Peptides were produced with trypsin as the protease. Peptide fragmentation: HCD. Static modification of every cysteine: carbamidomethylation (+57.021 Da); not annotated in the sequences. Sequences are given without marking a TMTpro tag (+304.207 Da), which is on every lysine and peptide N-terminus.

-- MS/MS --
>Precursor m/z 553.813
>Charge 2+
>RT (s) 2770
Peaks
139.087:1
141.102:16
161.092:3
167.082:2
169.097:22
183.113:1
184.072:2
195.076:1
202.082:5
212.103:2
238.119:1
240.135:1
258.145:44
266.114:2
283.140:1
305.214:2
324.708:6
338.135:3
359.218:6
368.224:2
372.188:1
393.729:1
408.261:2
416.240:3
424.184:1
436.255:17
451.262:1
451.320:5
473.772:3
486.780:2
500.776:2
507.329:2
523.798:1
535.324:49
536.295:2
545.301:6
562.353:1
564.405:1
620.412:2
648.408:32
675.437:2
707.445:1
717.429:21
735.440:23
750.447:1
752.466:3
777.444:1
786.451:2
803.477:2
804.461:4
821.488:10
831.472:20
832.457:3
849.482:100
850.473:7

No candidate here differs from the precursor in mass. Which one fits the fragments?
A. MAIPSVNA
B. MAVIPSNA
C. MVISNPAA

Answer: C

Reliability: 0.99
Peak assignments:
int PA-CO	141.102
y2	161.092
int PA	169.097
int SN-H2O	184.072
int SN	202.082
int NP	212.103
y3-H2O	240.135
y3	258.145
int NPA	283.140
cleaved tag	305.214
y4	372.188
a1	408.261
b1	436.255
a2	507.329
b2	535.324
prec-NH3^2+	545.301
a3	620.412
b3	648.408
a4	707.445
b4-H2O	717.429
b4	735.440
a5	821.488
b5-H2O	831.472
b5-NH3	832.457
b5	849.482